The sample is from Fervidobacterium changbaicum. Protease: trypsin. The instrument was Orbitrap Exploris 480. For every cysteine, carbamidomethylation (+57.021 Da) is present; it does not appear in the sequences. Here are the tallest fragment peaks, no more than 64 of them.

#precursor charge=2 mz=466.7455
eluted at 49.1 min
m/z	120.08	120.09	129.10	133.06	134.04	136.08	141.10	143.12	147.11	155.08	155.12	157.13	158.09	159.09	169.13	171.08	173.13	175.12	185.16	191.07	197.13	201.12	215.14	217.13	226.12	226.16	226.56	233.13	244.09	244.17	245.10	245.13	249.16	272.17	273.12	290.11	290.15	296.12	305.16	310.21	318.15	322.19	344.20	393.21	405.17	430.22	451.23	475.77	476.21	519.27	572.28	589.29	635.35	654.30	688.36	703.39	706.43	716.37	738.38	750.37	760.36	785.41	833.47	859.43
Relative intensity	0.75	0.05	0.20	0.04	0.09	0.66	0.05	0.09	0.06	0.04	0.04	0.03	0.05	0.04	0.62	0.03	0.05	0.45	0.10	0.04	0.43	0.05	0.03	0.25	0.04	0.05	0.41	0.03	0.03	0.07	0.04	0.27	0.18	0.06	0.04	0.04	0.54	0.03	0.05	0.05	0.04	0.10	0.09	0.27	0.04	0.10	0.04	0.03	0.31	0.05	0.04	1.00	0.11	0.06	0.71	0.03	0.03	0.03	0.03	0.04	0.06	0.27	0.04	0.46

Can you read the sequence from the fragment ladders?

Precursor neutral mass is 931.476 Da (m/z 466.7455, charge state 2+).

We read the y series from the C-terminus, starting from water plus a proton (19.018):
y1 175.12: +156.10 = R
y2 290.15: +115.03 = D
y3 405.17: +115.02 = D
y4 476.21: +71.04 = A
y5 589.29: +113.08 = L/I
y6 688.36: +99.07 = V
y7 785.41: +97.05 = P
Spacing between the final y ion and MH+: 147.07 = F

b ions read from the N-terminal end; the starting point is a proton (1.007):
b2 245.13: +244.12 = a gap, perhaps F + P, or L/I + M
b3 344.20: +99.07 = V

The match is FPVIADDR (calculated mass 931.476 Da). These steps cannot tell L from I.

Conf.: 0.99
Interpreted peaks: [(589.29, "y5"), (120.08, "Imm-F"), (688.36, "y6"), (169.13, "internal PV-CO"), (290.15, "y2"), (175.12, "y1"), (197.13, "internal PV"), (476.21, "y4"), (785.41, "y7"), (245.13, "b2"), (393.21, "y7++"), (217.13, "a2"), (344.20, "b3"), (310.21, "internal PVI"), (158.09, "y1-NH3"), (405.17, "y3"), (273.12, "y2-NH3")]